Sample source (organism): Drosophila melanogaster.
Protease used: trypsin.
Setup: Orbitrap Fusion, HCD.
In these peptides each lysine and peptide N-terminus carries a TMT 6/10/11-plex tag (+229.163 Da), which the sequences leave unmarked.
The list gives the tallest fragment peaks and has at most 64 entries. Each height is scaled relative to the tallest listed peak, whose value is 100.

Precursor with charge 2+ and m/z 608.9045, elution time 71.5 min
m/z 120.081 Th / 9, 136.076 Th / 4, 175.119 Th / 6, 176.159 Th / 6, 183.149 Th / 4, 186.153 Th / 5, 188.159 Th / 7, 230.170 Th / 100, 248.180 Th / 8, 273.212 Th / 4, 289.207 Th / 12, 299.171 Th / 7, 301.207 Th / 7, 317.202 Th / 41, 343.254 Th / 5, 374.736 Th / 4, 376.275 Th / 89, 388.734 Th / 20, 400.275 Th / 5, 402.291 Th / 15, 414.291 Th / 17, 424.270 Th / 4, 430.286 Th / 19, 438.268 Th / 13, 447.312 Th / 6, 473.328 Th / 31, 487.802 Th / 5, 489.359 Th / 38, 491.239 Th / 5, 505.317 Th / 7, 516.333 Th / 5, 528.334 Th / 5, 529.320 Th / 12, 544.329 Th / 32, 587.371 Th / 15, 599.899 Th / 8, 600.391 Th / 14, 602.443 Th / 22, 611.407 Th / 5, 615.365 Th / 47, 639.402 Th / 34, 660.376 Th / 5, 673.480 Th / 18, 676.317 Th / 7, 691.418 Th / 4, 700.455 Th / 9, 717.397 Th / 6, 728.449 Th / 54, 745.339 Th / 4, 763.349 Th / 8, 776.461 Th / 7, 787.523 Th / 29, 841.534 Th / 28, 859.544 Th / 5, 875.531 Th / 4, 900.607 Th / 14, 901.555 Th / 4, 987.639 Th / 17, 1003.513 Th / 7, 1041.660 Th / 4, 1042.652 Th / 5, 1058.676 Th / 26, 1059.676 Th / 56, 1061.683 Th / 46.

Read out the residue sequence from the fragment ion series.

The precursor's neutral mass is 1215.794 Da, given m/z 608.9045 and charge 2+.

Starting from water plus a proton (19.018), the y series reads from the C-terminus:
y1 376.275: +357.257 = K(+229.16)
y2 489.359: +113.084 = L/I
y3 602.443: +113.084 = L/I
y4 673.480: +71.037 = A
y5 787.523: +114.043 = N
y6 900.607: +113.084 = L/I
From the end of the y ladder to the whole peptide (MH+): 316.19 = S with the terminal +229.16

b ladder as read from the N-terminus, with a proton (1.007) as the base:
b1 317.202: +316.195 = S with the terminal +229.16
b2 430.286: +113.084 = L/I
b3 544.329: +114.043 = N
b4 615.365: +71.036 = A
b5 728.449: +113.084 = L/I
b6 841.534: +113.085 = L/I
From the last b ion to the whole peptide (MH+, less water): 357.26 = K(+229.16)

The peptide that matches is SINALIK, with a calculated mass of 1215.796 Da. These steps cannot tell L from I.

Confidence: 99%
Fragment matches: whole tag at 230.170, a1 at 289.207, internal INA at 299.171, b1 at 317.202, y1 at 376.275, a2 at 402.291, b2 at 430.286, y2 at 489.359, a3 at 516.333, b3 at 544.329, a4 at 587.371, p-H2O^2 at 599.899, p-NH3^2 at 600.391, y3 at 602.443, b4 at 615.365, y4 at 673.480, a5 at 700.455, b5 at 728.449, y5 at 787.523, b6 at 841.534, y6 at 900.607